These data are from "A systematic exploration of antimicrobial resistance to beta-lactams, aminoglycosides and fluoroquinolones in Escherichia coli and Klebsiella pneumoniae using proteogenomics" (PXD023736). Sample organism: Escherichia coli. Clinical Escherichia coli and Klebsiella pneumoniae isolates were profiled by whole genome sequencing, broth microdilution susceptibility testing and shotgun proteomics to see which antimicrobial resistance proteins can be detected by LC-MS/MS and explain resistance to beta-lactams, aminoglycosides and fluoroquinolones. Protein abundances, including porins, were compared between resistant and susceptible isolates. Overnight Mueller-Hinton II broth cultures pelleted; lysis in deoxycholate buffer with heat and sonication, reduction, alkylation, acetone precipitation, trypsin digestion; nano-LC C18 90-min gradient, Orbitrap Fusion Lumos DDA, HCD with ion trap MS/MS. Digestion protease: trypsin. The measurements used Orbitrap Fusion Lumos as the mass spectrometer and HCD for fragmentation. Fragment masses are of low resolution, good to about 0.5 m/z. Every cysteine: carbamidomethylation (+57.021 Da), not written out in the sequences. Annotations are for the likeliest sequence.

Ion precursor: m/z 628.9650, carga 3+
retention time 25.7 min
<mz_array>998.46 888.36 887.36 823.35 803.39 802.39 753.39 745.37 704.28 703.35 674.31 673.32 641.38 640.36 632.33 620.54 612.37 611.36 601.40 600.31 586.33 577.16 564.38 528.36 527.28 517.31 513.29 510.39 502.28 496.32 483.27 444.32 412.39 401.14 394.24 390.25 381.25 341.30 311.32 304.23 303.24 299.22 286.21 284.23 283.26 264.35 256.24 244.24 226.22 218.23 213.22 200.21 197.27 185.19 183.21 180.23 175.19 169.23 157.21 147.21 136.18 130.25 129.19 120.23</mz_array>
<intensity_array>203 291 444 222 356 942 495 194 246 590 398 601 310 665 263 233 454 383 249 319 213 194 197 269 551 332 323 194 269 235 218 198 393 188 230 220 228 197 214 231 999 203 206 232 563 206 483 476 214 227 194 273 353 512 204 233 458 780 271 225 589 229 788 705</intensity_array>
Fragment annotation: y1 175.19; y2 303.24; y4 517.31; y5 632.33; y6 703.35; y7 802.39; y9 998.46; b7 887.36; b7++ 444.32; y1-H2O 157.21; y2-NH3 286.21; y10-H2O++ 564.38; a2 283.26; imm(F) 120.23; imm(Y) 136.18; y6 isotope 704.28; y7 isotope 803.39; b7 isotope 888.36
ID: FYDKEGM[Oxidation]PVVADVDQR
Posterior probability: 99%
Modified residues: oxidation on M7; Elemental formula: C82H125N21O28S; Precursor error: +0.4 ppm; Bonds covered: 7 of 15; Source protein: Uncharacterized transcriptional regulator YjhU (yjhU, P39356); Measured neutral mass: 1883.873 Da